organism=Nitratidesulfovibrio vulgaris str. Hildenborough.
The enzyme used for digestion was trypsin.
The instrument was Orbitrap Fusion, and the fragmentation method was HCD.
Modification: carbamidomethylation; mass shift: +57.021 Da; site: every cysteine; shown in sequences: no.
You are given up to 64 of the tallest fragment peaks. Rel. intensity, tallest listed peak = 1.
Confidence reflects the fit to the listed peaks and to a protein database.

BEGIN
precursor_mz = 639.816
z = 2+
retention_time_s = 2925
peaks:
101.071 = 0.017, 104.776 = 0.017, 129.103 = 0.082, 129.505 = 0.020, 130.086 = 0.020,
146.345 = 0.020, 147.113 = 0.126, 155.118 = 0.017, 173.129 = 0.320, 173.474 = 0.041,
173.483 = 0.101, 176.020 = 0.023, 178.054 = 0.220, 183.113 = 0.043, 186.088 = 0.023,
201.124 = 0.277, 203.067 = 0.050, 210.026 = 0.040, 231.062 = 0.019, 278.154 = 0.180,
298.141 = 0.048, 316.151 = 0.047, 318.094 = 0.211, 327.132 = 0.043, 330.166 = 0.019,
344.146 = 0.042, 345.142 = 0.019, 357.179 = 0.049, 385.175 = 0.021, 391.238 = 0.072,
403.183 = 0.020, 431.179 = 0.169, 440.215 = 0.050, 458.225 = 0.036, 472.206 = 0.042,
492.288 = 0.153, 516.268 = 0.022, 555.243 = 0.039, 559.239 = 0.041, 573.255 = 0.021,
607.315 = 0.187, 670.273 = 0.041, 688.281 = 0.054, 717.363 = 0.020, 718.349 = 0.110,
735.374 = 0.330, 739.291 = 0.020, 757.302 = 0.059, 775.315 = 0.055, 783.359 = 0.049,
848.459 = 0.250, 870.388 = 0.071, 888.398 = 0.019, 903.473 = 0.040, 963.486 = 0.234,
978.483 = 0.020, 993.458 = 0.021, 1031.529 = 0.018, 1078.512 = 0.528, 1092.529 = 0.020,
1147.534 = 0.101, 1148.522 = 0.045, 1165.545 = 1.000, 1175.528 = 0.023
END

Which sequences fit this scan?
ISDDLQDTIMK, very high, 99%

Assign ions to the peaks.
y1 at 147.113; y2 at 278.154; y3 at 391.238; y4 at 492.288; y5 at 607.315; y6 at 735.374; y7 at 848.459; y8 at 963.486; y9 at 1078.512; y10 at 1165.545; b2 at 201.124; b3 at 316.151; b4 at 431.179; b8 at 888.398; y1-H2O at 129.103; y1-NH3 at 130.086; y6-H2O at 717.363; y6-NH3 at 718.349; y10-H2O at 1147.534; y10-NH3 at 1148.522; b2-H2O at 183.113; b3-H2O at 298.141; b8-H2O at 870.388; a2 at 173.129; a4 at 403.183; internal SD at 203.067; internal DD at 231.062; internal SDD at 318.094; internal QDT-H2O at 327.132; internal DTI at 330.166; internal DDL at 344.146; internal QDT at 345.142; internal DLQ at 357.179; internal LQDT at 458.225; internal DDLQ at 472.206; immonium Q at 101.071

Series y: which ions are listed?
y1, y2, y3, y4, y5, y6, y7, y8, y9 and y10.

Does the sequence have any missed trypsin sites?
Count: 0.

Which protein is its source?
Chemotaxis protein CheA (cheA-3, Q72AC5), residues 752 to 762.

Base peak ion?
The peak at m/z 1165.545 is y10: the last 10 residues (SDDLQDTIMK), charge 1+.